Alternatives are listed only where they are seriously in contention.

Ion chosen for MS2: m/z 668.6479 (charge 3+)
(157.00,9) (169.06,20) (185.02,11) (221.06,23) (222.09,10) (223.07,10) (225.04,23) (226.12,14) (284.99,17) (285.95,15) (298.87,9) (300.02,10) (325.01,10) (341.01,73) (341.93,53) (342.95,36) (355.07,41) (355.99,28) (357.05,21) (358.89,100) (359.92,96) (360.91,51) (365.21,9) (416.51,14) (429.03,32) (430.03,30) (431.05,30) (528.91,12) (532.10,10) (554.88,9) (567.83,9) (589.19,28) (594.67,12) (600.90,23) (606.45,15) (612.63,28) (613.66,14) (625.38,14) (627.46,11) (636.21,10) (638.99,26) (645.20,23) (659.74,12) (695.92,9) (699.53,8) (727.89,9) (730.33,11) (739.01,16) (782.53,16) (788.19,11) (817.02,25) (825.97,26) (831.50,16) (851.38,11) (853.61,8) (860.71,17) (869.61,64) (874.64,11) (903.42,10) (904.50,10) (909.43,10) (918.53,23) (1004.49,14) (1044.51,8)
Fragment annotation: 532.10 y4, 831.50 y15(2+), 874.64 y16(2+), 918.53 y17(2+), 169.06 b2, 589.19 b13(2+), 903.42 y8-H3PO4, 739.01 y14-H3PO4(2+), 825.97 y16-H3PO4(2+), 869.61 y17-H3PO4(2+), 325.01 b4-H2O, 727.89 b15-H2O(2+), 636.21 p-H3PO4(3+)
Likeliest peptide: APSSSSLNSATSSQS[Phospho]KKEK
Confidence: 75%
Could also be: APSSSSLNSATSS[Phospho]QSKKEK, 10%; APSSSSLNSATS[Phospho]SQSKKEK, 5%
Protein match: DnaJ homolog subfamily C member 21 (DNAJC21, Q5F1R6)
Protein positions: 509-527

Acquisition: Biological source: Homo sapiens. Acquisition was done on Orbitrap Fusion. Fragment tolerance: 0.5 m/z.